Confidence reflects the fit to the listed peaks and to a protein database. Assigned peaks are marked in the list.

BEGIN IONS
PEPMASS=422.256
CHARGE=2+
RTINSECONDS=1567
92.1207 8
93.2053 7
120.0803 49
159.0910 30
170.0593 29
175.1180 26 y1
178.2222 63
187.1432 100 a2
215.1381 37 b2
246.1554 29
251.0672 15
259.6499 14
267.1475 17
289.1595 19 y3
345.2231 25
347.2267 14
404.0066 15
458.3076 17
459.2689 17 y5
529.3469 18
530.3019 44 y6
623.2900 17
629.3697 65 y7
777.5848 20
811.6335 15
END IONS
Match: TLVAGIGGR
ID confidence: 99%
Close rivals: none
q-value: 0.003; Protein: RNA-binding protein KhpA (khpA, I7FJ98); Species: Mycolicibacterium smegmatis; Stretches of unproven order: T1-L2, G5-I6

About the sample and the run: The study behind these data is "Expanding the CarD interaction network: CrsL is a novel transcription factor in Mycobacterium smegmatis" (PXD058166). Source organism: Mycolicibacterium smegmatis. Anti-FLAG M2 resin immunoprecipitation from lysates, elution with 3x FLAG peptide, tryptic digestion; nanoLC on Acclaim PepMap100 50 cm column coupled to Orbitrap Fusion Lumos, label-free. The sample: material: cells; genotype: CarD-FLAG; treatment: anhydrotetracycline induction; dose: 1 ng/mL anhydrotetracycline; time: stationary phase (24 h); medium: Middlebrook 7H9 with 0.2% glycerol and 0.05% Tween 80; extract: anti-FLAG immunoprecipitation eluate. Digestion protease: trypsin. Which instrument and fragmentation? Orbitrap Fusion Lumos and HCD.